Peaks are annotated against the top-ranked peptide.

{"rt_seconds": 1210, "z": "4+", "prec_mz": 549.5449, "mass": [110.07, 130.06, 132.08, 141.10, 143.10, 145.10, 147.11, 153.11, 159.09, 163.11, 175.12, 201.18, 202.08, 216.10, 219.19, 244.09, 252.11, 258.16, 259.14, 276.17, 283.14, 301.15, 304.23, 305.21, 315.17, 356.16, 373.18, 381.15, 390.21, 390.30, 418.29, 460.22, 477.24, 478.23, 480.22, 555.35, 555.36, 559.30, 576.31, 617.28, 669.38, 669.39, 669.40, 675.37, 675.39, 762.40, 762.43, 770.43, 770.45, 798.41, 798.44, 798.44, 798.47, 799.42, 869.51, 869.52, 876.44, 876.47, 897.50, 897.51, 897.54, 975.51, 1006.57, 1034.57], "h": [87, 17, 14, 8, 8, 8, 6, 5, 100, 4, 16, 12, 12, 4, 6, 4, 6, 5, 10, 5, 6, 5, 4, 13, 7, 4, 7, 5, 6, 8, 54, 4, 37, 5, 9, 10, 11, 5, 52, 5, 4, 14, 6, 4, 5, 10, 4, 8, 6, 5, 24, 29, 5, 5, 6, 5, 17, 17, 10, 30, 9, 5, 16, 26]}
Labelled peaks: 110.07 imm(H), 159.09 imm(W), 175.12 y1+, 202.08 int(NS), 216.10 int(NT), 244.09 int(NE), 252.11 int(HN), 259.14 y2-NH3+, 276.17 y2+, 283.14 int(VNS-H2O), 301.15 int(VNS), 305.21 tag ion, 373.18 y3-NH3+, 381.15 int(HNE), 390.21 y3+, 390.30 a1+, 418.29 b1+, 460.22 y4-NH3+, 477.24 y4+, 480.22 int(HNEV), 555.36 b2+, 576.31 y5+, 669.40 b3+, 675.37 y6+, 762.40 y7+, 770.45 a4+, 798.44 b4+, 869.51 a5+, 876.47 y8+, 897.51 b5+, 975.51 y9+, 1006.57 a6+, 1034.57 b6+
First choice: (itraq8)-IHNEVHWVNSVVSNTR
Certainty: 0.99
Formula: C89[13C]7H151N30[15N]O28 | Monoisotopic mass: 2194.1550 Da | Explained intensity: 71% | Backbone bonds with an ion: 15 of 15 | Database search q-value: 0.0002 | Measured neutral mass: 2194.150 Da

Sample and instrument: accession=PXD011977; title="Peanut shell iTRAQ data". The sample material stems from Arachis hypogaea. Recorded for this sample: run type: fraction series; material: shell; extract: high-pH reversed-phase peptide fraction; itraq channels: mixed treatment conditions. For digestion, trypsin was used. Spectra from TripleTOF 5600.